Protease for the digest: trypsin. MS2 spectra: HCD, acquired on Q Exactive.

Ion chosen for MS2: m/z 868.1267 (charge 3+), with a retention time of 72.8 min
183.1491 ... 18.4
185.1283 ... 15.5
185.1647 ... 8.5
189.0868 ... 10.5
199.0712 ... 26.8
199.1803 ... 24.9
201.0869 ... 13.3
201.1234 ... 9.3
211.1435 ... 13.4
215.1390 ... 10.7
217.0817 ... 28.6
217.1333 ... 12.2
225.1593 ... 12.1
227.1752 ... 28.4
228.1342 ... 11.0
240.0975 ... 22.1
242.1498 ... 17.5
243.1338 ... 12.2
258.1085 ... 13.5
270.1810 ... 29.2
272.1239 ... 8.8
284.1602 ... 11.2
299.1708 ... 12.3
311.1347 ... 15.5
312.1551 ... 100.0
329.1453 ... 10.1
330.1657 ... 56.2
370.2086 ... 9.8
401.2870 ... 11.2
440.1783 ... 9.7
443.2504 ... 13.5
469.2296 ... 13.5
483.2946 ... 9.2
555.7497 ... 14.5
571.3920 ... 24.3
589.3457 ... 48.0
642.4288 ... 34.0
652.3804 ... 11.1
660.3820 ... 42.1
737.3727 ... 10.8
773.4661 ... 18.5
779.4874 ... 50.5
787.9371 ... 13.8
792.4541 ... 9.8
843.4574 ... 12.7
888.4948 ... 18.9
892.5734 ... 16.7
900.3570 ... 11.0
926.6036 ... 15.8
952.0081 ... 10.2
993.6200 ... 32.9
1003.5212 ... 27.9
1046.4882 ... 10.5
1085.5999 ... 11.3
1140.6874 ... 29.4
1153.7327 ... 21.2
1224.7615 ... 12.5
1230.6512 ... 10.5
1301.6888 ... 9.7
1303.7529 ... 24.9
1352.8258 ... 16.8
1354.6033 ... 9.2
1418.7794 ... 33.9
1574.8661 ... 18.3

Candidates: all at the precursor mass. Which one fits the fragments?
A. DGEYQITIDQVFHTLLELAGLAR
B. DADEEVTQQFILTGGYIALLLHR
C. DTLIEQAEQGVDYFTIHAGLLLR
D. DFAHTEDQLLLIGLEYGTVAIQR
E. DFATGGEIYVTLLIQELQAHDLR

Answer C: DTLIEQAEQGVDYFTIHAGLLLR. Matching b and y ions: 0 for A, 0 for B, 16 for C, 2 for D and 0 for E.

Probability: 90%
Fragment assignments:
a2	189.0868
b2-H2O	199.0712
internal LI-CO	199.1803
internal AE	201.0869
internal TL	215.1390
b2	217.0817
internal LI	227.1752
internal EQ-H2O	240.0975
internal AGL	242.1498
internal IE	243.1338
internal EQ	258.1085
internal GVD	272.1239
internal EQA-H2O	311.1347
b3-H2O	312.1551
internal EQA	329.1453
b3	330.1657
y3	401.2870
b4	443.2504
y5	571.3920
y6	642.4288
y11++	652.3804
y7	779.4874
y14++	787.9371
y15-NH3++	843.4574
y8	892.5734
y17++	952.0081
y9	993.6200
y10	1140.6874
y11	1303.7529
y12	1418.7794
y14	1574.8661
Looks chimeric with: ALLQGVGGLDTLYANLDDIAPLGFR (3+), giving b2 185.1283, b5 483.2946, y5 589.3457, y6 660.3820, y7 773.4661, y8 888.4948, y9 1003.5212, y11 1230.6512, y12 1301.6888